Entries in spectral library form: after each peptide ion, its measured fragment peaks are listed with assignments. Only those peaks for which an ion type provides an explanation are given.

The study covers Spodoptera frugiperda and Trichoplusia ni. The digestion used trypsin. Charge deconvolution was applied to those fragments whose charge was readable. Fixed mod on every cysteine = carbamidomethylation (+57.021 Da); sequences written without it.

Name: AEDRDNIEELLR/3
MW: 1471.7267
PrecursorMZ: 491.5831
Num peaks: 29
112.087 5 imm(R-NH3)
158.092 17 y1-NH3
173.092 33 a2
175.119 100 y1
201.087 15 b2
271.176 18 y2-NH3
288.118 8 a3
288.203 29 y2
354.166 5 int IEE-H2O
372.174 6 int IEE
386.178 5 int RDN
401.287 36 y3
501.204 15 int DRDN
512.318 13 y4-H2O
530.330 76 y4
587.239 13 b5
627.823 8 y10-H2O++
628.316 6 y10-NH3++
641.363 24 y5-H2O
659.373 86 y5
673.289 22 a6
684.256 11 b6-NH3
701.278 98 b6
772.458 5 y6
786.373 60 a7
814.367 14 b7
1157.628 17 y9
1272.655 42 y10
1383.677 11 y11-H2O
Confidence: 99%

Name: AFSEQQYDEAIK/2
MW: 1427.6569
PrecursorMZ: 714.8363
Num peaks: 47
120.081 98 imm(F)
129.102 14 y1-H2O
130.086 17 y1-NH3
136.076 10 imm(Y)
147.113 32 y1
189.087 17 int SE-CO
191.118 100 a2
199.071 8 int SE-H2O
201.087 4 int EA
207.113 4 int FS-CO
217.081 21 int SE
217.098 3 int FS-H2O
219.113 39 b2
235.107 5 int FS
242.186 2 y2-H2O
245.076 7 int DE
257.124 8 int QQ
260.196 15 y2
279.096 5 int YD
288.134 13 b3-H2O
306.144 12 b3
316.113 14 int DEA
327.129 5 int SEQ-H2O
331.233 16 y3
345.139 11 int SEQ
390.127 3 int YDE-H2O
408.139 6 int YDE
417.176 6 b4-H2O
442.268 4 y4-H2O
460.276 18 y4
473.199 6 int SEQQ
479.177 9 int YDEA
536.196 2 int QYDE
545.235 2 b5-H2O
575.303 17 y5
673.292 2 b6-H2O
738.365 28 y6
848.411 4 y7-H2O
849.399 11 y7-NH3
866.424 15 y7
976.471 14 y8-H2O
977.457 17 y8-NH3
994.483 11 y8
1105.516 3 y9-H2O
1123.524 8 y9
1193.538 3 y10-NH3
1210.558 20 y10
Confidence: 99%